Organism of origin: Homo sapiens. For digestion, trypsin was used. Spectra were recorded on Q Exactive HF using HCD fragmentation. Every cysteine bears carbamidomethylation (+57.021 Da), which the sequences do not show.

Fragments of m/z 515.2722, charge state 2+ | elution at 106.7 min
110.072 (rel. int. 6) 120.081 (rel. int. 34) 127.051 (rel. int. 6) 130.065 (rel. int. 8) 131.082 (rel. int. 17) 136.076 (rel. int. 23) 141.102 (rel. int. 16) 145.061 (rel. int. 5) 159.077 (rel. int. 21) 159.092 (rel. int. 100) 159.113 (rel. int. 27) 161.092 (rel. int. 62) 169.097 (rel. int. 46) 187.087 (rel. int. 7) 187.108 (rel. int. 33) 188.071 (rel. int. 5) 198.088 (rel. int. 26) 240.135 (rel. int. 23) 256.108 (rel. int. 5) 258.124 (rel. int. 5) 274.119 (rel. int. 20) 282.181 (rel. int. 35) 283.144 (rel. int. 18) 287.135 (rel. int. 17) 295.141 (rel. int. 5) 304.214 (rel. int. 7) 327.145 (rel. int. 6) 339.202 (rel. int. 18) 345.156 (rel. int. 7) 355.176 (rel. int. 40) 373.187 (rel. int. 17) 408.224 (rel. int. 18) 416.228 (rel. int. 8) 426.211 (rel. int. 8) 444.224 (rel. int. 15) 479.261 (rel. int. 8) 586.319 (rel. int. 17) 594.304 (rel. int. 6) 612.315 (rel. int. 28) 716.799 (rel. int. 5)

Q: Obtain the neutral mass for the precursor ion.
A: Computed: 1028.530 Da. Method: (m/z − 1.00728) × 2.

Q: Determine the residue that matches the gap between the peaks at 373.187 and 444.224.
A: The peaks are 71.037 apart, matching alanine (A) with residue mass 71.037.

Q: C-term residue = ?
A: A = alanine.

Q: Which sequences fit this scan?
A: VSWAPALGSAA
How sure: 0.99

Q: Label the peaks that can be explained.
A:
161.092  y2
586.319  y7
187.108  b2
373.187  b3
444.224  b4
612.315  b6
287.135  y4-H2O
169.097  b2-H2O
355.176  b3-H2O
426.211  b4-H2O
594.304  b6-H2O
159.113  a2
416.228  a4
127.051  GS-H2O internal
131.082  SA-CO internal
145.061  GS internal
159.077  SA internal
240.135  APA internal
256.108  SW-H2O internal
258.124  WA internal
274.119  SW internal
282.181  PAL internal
327.145  SWA-H2O internal
339.202  PALG internal
345.156  SWA internal
159.092  imm W

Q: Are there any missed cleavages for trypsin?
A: None present.

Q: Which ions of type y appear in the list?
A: y2 and y7.